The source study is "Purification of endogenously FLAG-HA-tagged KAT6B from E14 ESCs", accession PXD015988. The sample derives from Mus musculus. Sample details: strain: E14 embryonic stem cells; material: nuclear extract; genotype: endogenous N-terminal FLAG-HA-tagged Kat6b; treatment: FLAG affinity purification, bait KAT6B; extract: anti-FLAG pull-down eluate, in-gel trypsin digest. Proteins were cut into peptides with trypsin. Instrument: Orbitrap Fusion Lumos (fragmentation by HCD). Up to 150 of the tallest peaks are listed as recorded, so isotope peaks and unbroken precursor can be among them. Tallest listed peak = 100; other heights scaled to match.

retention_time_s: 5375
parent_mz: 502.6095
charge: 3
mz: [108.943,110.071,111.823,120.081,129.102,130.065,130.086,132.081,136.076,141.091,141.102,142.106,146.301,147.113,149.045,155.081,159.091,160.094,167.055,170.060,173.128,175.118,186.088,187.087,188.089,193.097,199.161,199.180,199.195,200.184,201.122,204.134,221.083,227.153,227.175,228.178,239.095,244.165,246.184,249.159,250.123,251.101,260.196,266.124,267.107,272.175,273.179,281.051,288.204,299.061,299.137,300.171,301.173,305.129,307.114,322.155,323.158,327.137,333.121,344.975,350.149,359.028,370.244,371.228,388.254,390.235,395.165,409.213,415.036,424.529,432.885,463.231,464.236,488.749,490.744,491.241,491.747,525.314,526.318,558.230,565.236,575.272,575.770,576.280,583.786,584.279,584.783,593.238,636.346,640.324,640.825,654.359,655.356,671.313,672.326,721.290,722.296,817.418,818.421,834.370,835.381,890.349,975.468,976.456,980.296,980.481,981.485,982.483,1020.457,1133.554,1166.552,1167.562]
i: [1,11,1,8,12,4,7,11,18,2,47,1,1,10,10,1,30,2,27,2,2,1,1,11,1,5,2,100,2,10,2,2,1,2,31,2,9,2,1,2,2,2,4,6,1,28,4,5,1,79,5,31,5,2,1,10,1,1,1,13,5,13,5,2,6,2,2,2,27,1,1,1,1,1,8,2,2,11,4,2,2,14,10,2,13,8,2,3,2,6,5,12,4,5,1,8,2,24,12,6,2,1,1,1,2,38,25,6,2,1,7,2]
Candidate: LILWYYEHQLK, 99%
PTMs: none
Intensity explained: 60%
Bond coverage: 9 of 10
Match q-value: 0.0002
Species: Mus musculus
Measured neutral mass: 1504.807 Da
Stretches of unproven order: none
Ion assignments:
| m/z | ion |
|---|---|
| 147.113 | y1 |
| 260.196 | y2 |
| 388.254 | y3 |
| 525.314 | y4 |
| 654.359 | y5 |
| 817.418 | y6 |
| 409.213 | y6^2 |
| 980.481 | y7 |
| 490.744 | y7^2 |
| 1166.552 | y8 |
| 583.786 | y8^2 |
| 640.324 | y9^2 |
| 227.175 | b2 |
| 129.102 | y1-H2O |
| 130.086 | y1-NH3 |
| 370.244 | y3-H2O |
| 371.228 | y3-NH3 |
| 636.346 | y5-H2O |
| 575.272 | y8-NH3^2 |
| 199.180 | a2 |
| 266.124 | int HQ |
| 267.107 | int EH |
| 272.175 | int LW-CO |
| 300.171 | int LW |
| 322.155 | int WY-CO |
| 350.149 | int WY |
| 395.165 | int EHQ |
| 463.231 | int LWY |
| 558.230 | int YEHQ |
| 593.238 | int YYEH |
| 110.071 | imm. H |
| 136.076 | imm. Y |
| 159.091 | imm. W |
| 160.094 | imm. W+i |
| 200.184 | a2+i |
| 228.178 | b2+i |
| 273.179 | int LW-CO+i |
| 301.173 | int LW+i |
| 323.158 | int WY-CO+i |
| 491.241 | y7^2+i |
| 491.747 | y7^2+2i |
| 526.318 | y4+i |
| 575.770 | y8-NH3^2+i |
| 640.825 | y9^2+i |
| 818.421 | y6+i |
| 981.485 | y7+i |
| 982.483 | y7+2i |
| 1167.562 | y8+i |